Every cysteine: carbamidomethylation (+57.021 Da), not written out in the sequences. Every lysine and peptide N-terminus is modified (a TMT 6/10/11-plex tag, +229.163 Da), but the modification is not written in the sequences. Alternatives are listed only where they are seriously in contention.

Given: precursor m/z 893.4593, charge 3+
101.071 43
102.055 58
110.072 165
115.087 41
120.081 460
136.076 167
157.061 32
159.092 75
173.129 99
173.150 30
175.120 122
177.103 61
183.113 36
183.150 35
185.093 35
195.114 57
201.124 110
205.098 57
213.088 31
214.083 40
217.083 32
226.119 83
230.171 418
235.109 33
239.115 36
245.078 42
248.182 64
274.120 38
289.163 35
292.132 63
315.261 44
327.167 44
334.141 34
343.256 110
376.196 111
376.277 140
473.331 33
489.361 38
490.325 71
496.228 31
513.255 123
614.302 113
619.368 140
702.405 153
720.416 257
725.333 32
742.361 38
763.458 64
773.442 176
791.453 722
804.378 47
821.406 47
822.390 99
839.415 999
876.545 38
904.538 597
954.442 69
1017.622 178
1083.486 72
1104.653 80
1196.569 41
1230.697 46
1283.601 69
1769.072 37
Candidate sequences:
* LFETALLSSGFSLEDPQTHSNR [99%]
Error: +0.4 ppm
Explained intensity: 88%
Cleavages seen: 19 of 21
Precursor neutral mass: 2677.356 Da
Order not shown by the fragments: S9-F11
Interpreted peaks:
839.415,y7
791.453,b5
904.538,b6
120.081,immonium F
230.171,tag ion
720.416,b4
1017.622,b7
773.442,b5-H2O
110.072,immonium H
702.405,b4-H2O
619.368,b3
513.255,y4
175.120,y1
614.302,y5
376.196,y3
343.256,b1
201.124,LS internal
173.129,LS-CO internal
822.390,y7-NH3
226.119,PQ internal
1104.653,b8
1083.486,y9
490.325,b2
954.442,y8
1283.601,y11
763.458,a5
292.132,SGF internal
177.103,GF-CO internal
102.055,immonium E
205.098,GF internal
821.406,y7-H2O
1230.697,b10-H2O
327.167,PQT internal
315.261,a1
101.071,immonium Q
245.078,ED internal
1196.569,y10
876.545,a6
742.361,y6
274.120,SGF-H2O internal
183.113,LS-H2O internal
239.115,TH internal
185.093,DP-CO internal
289.163,y2
235.109,FS internal
725.333,y6-NH3
217.083,ED-CO internal
213.088,DP internal
496.228,y4-NH3

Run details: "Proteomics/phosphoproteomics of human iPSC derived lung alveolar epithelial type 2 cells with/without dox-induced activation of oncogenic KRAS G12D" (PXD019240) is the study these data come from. Sample organism: Homo sapiens. Experimental condition: strain: iPSC line with NKX2-1 GFP and SFTPC tdTomato reporters; material: iPSC-derived alveolar epithelial type 2 cells; genotype: doxycycline-inducible KRAS G12D in AAVS1; extract: whole proteome; tmt mix: doxycycline vs vehicle. Enzyme used for proteolysis: trypsin. MS used: Q Exactive HF-X. These are deconvoluted peaks, so an ion of higher charge, the precursor included, can appear at its 1+ m/z.